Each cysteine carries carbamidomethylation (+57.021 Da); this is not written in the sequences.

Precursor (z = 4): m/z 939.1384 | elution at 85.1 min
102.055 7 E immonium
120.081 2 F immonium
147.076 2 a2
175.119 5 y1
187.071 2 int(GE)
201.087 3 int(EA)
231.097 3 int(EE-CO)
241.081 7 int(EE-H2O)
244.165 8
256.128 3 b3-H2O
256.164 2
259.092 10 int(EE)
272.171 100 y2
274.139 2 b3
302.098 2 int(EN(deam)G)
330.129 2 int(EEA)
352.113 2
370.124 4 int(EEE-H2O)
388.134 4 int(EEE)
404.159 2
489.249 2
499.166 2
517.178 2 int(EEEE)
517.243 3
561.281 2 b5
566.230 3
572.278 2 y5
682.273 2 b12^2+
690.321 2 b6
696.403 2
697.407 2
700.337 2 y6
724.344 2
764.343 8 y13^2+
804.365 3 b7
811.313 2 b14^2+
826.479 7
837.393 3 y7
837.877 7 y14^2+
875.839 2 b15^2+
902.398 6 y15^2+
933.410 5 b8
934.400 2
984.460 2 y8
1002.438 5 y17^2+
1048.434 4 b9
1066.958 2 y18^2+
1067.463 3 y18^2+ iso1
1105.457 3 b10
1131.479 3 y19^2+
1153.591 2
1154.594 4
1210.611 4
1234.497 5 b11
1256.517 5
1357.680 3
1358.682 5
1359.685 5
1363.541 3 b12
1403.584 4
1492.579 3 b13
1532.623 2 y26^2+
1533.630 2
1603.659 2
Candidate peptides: {"SSVMRENEN(deam)GEEEEEEAEFGEEDLFHQQGDPR": 0.99}
Formula: C153H225N43O66S | Share of listed intensity explained: 76% | From protein: Lamin-B2 (LMNB2, Q03252) | Measured neutral mass: 3752.524 Da | Order taken from the database: S1-V3, M4-R5, E16-A17, G20-L24, Q28-D30

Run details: Organism of origin: Homo sapiens. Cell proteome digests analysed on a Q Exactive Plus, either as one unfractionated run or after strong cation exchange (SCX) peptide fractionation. The proteins underwent trypsin digestion. The data were collected using HCD fragmentation.